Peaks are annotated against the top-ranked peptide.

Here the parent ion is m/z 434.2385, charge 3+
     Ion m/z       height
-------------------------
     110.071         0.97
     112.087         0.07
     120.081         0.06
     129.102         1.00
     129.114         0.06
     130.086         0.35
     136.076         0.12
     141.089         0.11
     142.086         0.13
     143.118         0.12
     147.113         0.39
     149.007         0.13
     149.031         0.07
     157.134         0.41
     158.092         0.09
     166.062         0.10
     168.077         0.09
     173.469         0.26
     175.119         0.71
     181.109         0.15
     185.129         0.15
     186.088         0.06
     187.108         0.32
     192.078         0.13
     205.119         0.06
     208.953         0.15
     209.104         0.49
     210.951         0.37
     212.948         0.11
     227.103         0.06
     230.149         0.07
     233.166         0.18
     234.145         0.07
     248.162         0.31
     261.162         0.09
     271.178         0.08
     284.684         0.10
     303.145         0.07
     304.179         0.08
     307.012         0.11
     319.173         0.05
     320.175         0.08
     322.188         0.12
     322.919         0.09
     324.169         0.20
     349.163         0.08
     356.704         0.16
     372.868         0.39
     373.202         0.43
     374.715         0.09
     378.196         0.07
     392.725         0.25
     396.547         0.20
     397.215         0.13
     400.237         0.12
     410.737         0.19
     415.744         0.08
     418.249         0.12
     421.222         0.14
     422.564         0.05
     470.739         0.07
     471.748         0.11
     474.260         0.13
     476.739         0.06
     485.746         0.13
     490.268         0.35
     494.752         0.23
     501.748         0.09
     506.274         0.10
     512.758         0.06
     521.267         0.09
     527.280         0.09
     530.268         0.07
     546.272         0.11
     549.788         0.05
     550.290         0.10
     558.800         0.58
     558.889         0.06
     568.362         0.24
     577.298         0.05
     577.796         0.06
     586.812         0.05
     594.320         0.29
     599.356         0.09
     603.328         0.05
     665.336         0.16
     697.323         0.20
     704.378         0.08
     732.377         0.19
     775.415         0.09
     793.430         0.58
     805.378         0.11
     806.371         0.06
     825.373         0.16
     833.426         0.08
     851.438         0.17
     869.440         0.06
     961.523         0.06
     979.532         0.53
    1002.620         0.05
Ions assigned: 110.071 (imm(H)) | 112.087 (imm(R-NH3)) | 129.102 (y1-H2O) | 129.114 (imm(R)) | 130.086 (y1-NH3) | 136.076 (imm(Y)) | 147.113 (y1) | 157.134 (a2) | 185.129 (b2) | 230.149 (y2-H2O) | 248.162 (y2) | 304.179 (b3-H2O) | 322.188 (b3) | 372.868 (y8+++) | 373.202 (y8+++ 13C) | 396.547 (y9+++) | 397.215 (y6++) | 474.260 (y4) | 490.268 (y7++) | 506.274 (int K[+58.0055]YR) | 527.280 (b8++) | 546.272 (int YRPE) | 549.788 (y8-H2O++) | 550.290 (y8-NH3++) | 558.800 (y8++) | 577.796 (b9++) | 594.320 (y9++) | 603.328 (int K[+58.0055]YRP) | 775.415 (y6-H2O) | 793.430 (y6) | 961.523 (y7-H2O) | 979.532 (y7)
Plausible peptides:
1) LAHK[+58.0055]YRPETK [75%]
Precursor neutral mass: 1299.694 Da

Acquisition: Source organism: Homo sapiens. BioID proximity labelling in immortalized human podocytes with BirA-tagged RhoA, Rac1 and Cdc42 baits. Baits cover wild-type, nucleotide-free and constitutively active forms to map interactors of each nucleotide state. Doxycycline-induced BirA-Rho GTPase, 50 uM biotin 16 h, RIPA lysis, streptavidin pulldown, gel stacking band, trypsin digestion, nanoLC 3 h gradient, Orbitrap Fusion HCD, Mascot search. Recorded for this sample: material: immortalized podocytes, streptavidin pulldown; treatment: BioID bait Cdc42; genotype: wild type. Proteins were digested with trypsin. What were the spectra measured on? Orbitrap Fusion.